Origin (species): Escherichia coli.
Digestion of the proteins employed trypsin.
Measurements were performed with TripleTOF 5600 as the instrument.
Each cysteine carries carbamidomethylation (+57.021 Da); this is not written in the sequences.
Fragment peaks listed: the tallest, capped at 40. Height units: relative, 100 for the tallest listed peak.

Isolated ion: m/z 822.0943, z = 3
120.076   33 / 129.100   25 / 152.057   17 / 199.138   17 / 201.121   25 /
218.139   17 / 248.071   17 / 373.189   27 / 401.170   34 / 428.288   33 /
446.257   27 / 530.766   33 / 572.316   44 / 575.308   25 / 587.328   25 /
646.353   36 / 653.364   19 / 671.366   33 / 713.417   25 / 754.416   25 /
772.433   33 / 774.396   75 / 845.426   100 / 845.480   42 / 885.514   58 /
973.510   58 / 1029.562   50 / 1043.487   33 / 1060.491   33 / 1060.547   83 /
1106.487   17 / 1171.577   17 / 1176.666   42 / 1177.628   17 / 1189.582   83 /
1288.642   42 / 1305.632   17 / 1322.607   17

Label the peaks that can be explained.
[(446.257, "y4"), (575.308, "y5 +E"), (646.353, "y6 +A"), (774.396, "y7 +Q"), (845.426, "y8 +A"), (973.510, "y9 +Q"), (1060.547, "y10 +S"), (530.766, "y10++"), (1189.582, "y11 +E"), (1288.642, "y12 +V"), (572.316, "b5"), (671.366, "b6 +V"), (772.433, "b7 +T"), (885.514, "b8 +L"), (1029.562, "b10 +SG"), (1043.487, "y10-NH3"), (1171.577, "y11-H2O"), (653.364, "b6-H2O"), (754.416, "b7-H2O"), (401.170, "internal-AEEA"), (428.288, "internal-KVVT")]

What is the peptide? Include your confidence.
TDQKVVTLSGFVESQAQAEEAVK (99%)

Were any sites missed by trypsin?
It contains 1, located after K4.

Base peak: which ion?
The annotation at m/z 845.426 is y8, which stands for the last 8 residues (AQAEEAVK), charge 1+.

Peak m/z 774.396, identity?
m/z 774.396 is due to y7, that is, the last 7 residues (QAEEAVK), charge 1+.

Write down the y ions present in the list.
y4, y5, y6, y7, y8, y9, y10, y11 and y12.